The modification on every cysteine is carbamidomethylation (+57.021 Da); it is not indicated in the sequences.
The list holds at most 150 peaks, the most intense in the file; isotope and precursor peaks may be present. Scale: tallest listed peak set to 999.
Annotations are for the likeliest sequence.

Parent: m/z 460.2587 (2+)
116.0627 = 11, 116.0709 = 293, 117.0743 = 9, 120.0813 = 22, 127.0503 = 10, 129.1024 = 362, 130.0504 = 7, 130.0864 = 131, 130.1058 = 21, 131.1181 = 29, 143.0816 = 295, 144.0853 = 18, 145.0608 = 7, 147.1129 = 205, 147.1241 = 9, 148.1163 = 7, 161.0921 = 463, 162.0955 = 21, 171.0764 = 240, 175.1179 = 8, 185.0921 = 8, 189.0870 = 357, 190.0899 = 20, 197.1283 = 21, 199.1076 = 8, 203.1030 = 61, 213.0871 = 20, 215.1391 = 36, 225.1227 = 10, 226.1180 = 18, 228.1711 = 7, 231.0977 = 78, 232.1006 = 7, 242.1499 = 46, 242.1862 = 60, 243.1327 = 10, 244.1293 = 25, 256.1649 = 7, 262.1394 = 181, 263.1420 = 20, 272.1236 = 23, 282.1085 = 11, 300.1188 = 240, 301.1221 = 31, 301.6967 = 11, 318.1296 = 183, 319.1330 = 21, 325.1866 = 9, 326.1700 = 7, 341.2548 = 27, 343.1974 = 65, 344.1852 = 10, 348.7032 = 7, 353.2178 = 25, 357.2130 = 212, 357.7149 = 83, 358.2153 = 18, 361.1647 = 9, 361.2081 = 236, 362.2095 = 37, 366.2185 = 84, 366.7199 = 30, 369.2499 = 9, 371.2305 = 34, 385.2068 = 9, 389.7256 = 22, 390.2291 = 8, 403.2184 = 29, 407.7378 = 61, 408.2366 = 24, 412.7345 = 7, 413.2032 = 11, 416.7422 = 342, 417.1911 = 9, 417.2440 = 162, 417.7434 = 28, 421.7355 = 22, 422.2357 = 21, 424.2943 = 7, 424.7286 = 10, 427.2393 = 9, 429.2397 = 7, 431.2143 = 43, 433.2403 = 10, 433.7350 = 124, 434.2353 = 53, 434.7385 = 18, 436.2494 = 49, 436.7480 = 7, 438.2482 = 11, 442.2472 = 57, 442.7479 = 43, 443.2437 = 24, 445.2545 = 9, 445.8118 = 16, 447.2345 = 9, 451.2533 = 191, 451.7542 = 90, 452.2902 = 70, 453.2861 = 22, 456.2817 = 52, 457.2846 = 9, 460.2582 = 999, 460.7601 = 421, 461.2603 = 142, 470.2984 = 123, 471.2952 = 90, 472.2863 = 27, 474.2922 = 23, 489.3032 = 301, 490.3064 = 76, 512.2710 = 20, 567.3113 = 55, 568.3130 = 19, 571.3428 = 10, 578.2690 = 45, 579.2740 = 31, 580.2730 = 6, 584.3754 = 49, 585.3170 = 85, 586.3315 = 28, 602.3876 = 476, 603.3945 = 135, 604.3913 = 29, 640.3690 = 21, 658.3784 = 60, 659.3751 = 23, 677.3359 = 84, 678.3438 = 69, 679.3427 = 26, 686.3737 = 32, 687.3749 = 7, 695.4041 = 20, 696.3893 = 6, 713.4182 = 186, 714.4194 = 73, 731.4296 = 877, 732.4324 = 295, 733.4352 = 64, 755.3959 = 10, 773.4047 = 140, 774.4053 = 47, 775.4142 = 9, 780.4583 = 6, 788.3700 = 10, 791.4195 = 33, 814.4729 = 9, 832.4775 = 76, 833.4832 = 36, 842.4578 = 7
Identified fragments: 460.2582 prec++; 731.4296 y6; 602.3876 y5; 161.0921 a2; 460.7601 prec++ M+1; 129.1024 y1-H2O; 189.0870 b2; 416.7422 y7++; 489.3032 y4; 732.4324 y6 M+1; 171.0764 b2-H2O; 300.1188 b3-H2O; 361.2081 y3; 357.2130 y6-H2O++; 147.1129 y1; 451.2533 prec-H2O++; 713.4182 y6-H2O; 318.1296 b3; 262.1394 y2; 417.2440 y7++ M+1; 461.2603 prec++ M+2; 773.4047 b7; 603.3945 y5 M+1; 130.0864 y1-NH3; 470.2984 int EIKV; 451.7542 prec-H2O++ M+1; 471.2952 y4-H2O; 366.2185 y6++; 357.7149 y6-H2O++ M+1; 231.0977 int TE; 490.3064 y4 M+1; 832.4775 y7; 714.4194 y6-H2O M+1; 343.1974 y3-H2O; 733.4352 y6 M+2; 203.1030 int TE-CO; 407.7378 y7-H2O++; 658.3784 b6; 242.1862 int IK; 456.2817 int IKVD; 584.3754 y5-H2O; 774.4053 b7 M+1; 431.2143 b4; 362.2095 y3 M+1; 833.4832 y7 M+1; 215.1391 int EI-CO; 371.2305 int EIK; 301.1221 b3-H2O M+1; 366.7199 y6++ M+1; 403.2184 a4; 417.7434 y7++ M+2; 341.2548 int IKV; 353.2178 int EIK-H2O; 244.1293 y2-H2O; 408.2366 y7-H2O++ M+1; 640.3690 b6-H2O; 162.0955 a2 M+1; 319.1330 b3 M+1; 130.1058 y1-H2O M+1; 213.0871 int TE-H2O; 190.0899 b2 M+1; 263.1420 y2 M+1; 358.2153 y6-H2O++ M+2; 301.6967 y5++; 413.2032 b4-H2O; 344.1852 y3-NH3; 243.1327 int EI; 225.1227 int EI-H2O; 755.3959 b7-H2O; 814.4729 y7-H2O; 775.4142 b7 M+2; 457.2846 int IKVD M+1; 232.1006 int TE M+1; 148.1163 y1 M+1; 228.1711 int KV
Peptide matches:
- STEIKVDK | firm, 99%
PTMs: none | Chemical formula: C39H70N10O15 | Precursor error: +0.7 ppm | Intensity explained: 81% | Source protein: NAD-capped RNA hydrolase NUDT12 (NUDT12, Q9BQG2) | Taxon: Homo sapiens

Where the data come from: Organism of origin: Homo sapiens. The fragments were produced by HCD.